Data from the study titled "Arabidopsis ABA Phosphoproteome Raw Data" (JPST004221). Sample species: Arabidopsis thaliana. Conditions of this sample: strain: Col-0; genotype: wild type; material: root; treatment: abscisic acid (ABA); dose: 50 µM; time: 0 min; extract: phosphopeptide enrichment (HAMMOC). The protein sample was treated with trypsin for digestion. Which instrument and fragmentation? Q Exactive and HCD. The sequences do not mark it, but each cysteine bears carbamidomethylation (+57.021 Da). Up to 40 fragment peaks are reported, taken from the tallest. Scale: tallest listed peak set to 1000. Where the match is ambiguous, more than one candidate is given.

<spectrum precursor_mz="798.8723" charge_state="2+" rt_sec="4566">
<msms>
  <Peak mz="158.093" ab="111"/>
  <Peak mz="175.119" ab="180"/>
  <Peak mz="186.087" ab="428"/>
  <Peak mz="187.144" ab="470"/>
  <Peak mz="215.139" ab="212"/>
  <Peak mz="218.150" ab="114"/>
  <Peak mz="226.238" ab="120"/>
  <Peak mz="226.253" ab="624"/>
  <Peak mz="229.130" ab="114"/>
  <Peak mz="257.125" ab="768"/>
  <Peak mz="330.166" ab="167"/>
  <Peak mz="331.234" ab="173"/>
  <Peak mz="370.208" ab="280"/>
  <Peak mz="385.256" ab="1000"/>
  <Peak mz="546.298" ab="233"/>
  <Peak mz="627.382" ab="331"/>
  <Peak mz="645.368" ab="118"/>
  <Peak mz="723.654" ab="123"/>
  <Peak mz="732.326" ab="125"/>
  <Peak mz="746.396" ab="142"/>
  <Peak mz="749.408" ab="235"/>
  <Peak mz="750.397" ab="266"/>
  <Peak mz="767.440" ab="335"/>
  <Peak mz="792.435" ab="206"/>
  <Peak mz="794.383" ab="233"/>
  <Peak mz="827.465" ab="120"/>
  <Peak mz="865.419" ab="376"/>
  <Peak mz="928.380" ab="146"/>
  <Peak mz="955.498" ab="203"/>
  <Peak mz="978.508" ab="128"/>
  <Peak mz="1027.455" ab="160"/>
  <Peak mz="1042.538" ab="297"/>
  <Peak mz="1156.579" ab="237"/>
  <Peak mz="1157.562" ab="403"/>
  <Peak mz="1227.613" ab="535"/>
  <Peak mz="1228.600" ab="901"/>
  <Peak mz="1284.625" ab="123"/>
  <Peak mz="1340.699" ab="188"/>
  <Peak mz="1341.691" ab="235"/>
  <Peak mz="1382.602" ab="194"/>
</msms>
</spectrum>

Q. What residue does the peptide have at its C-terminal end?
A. The residue is lysine (K).

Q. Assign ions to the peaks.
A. 187.144 a(2), 215.139 b(2), 218.150 y(2), 330.166 b(3), 331.234 y(3), 627.382 y(6), 732.326 b(6), 767.440 y(8)-H3PO4, 794.383 y(7), 865.419 y(8), 978.508 y(9), 1284.625 y(12)-H3PO4, 1382.602 y(12)

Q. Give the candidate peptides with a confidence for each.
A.
#1 TLDECIAS(ph)PAQLAK - very high

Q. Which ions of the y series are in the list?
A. y2, y3, y6, y7, y8, y9 and y12.